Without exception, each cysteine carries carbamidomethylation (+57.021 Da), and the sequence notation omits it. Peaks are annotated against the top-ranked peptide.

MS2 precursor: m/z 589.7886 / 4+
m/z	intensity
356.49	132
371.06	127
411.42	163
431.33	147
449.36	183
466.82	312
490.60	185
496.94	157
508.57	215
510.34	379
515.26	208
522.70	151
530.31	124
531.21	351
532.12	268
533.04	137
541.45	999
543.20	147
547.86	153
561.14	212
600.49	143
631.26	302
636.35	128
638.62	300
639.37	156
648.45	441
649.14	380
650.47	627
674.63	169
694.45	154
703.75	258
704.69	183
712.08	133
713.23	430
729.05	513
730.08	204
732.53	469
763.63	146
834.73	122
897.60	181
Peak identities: 600.49 = y5, 897.60 = y8, 449.36 = y8(2+), 541.45 = y10(2+), 648.45 = y12(2+), 713.23 = y13(2+), 561.14 = b4, 466.82 = b7(2+), 531.21 = b8(2+), 638.62 = b10(2+), 543.20 = b4-H2O
Proposed peptide: M(+15.99)EFHDQQELTPSPAEPLDKK (confidence 90%)
Monoisotopic mass: 2355.1053 Da; Mass error: +8.5 ppm; Share of listed intensity explained: 36%; Bond coverage: 6 of 19; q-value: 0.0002; Species: Bos taurus; Precursor neutral mass: 2355.125 Da; Order taken from the database: M1-H4, D5-Q7, L9-T10, P11-S12, P13-E15, P16-K20

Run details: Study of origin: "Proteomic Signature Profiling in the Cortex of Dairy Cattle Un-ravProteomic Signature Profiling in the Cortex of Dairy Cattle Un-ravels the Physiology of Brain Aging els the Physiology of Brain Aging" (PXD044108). The biological material was derived from Bos taurus. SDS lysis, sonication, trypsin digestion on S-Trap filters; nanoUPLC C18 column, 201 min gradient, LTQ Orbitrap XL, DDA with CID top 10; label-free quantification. Experimental condition: material: brain cortex; health: healthy; treatment: adult (7-12 years). Protein cleavage by trypsin. Fragmentation technique: CID. MS2 resolution: low (0.5 m/z tolerance).